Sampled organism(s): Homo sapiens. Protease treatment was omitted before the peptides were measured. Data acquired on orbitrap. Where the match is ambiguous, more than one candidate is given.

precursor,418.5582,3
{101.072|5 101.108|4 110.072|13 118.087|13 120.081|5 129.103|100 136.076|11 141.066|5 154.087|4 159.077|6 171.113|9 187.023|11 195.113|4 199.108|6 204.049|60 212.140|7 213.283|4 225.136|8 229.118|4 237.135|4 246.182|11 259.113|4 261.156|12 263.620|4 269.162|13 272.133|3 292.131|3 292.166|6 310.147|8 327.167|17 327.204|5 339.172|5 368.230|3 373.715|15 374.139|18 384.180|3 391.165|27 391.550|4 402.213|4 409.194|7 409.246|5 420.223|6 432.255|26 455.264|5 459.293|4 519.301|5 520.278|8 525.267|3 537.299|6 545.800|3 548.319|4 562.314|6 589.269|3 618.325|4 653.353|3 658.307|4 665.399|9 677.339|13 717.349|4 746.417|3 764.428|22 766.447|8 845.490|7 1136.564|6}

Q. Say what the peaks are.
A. {"y1": 118.087, "y2": 246.182, "y3": 409.246, "y4": 537.299, "y5": 665.399, "y6": 766.447, "y7++": 432.255, "b3": 391.165, "b5": 589.269, "b9": 1136.564, "y4-NH3": 520.278, "y7-H2O": 845.490, "b2-CH4SO": 212.140, "b2-NH3": 259.113, "b3-CH4SO": 327.167, "b3-NH3": 374.139, "b5-CH4SO": 525.267, "a1": 101.108, "int PTK": 327.204, "int KQY": 420.223, "int PTKQ": 455.264, "int KQYK": 548.319, "int PTKQY": 618.325, "int PTKQYK": 746.417, "Imm-Q": 101.072, "Imm-Y": 136.076}

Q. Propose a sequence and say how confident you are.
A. KM[+15.9949]DPTKQYKV - 0.99

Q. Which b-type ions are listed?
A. b3, b5 and b9.

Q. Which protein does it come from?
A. Unconventional myosin-Id (MYO1D, O94832), residues 886 to 895.